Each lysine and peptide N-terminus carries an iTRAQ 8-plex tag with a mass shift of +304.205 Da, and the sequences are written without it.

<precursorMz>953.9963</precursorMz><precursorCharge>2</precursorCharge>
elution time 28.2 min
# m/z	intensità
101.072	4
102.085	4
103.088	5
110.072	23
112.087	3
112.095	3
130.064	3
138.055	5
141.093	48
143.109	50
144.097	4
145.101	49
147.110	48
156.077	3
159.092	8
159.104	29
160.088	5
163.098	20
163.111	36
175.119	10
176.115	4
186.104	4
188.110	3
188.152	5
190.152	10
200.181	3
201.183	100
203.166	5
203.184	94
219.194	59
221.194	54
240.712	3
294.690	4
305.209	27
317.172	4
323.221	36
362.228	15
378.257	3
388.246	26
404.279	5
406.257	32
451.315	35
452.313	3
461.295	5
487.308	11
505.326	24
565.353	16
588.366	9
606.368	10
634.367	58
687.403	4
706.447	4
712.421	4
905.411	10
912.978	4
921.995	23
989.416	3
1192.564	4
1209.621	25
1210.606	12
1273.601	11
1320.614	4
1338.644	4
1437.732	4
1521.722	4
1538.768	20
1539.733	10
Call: TVEPM(+15.99)GEMFNK
Confidence: 65%
Could also be: TVEPMGEM(+15.99)FNK - 35%
Interpreted peaks (best match): cleaved tag at 305.209, a1 at 378.257, b1 at 406.257, y1 at 451.315, b2-H2O at 487.308, b2 at 505.326, y2 at 565.353, a3 at 606.368, b3 at 634.367, y3 at 712.421, parent-CH4SO++ at 921.995, y8-CH4SO at 1209.621, y8 at 1273.601, y10-CH4SO at 1437.732

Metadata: Conditions of this sample: organism: Mus musculus; strain: C57BL/6; material: circulating small extracellular vesicles from blood; extract: ultracentrifugation-purified small extracellular vesicles, tryptic peptides; diet: control diet and high fat diet samples mixed (iTRAQ). The peptides come from proteins digested with trypsin. The experiment used Q Exactive as its mass spectrometer.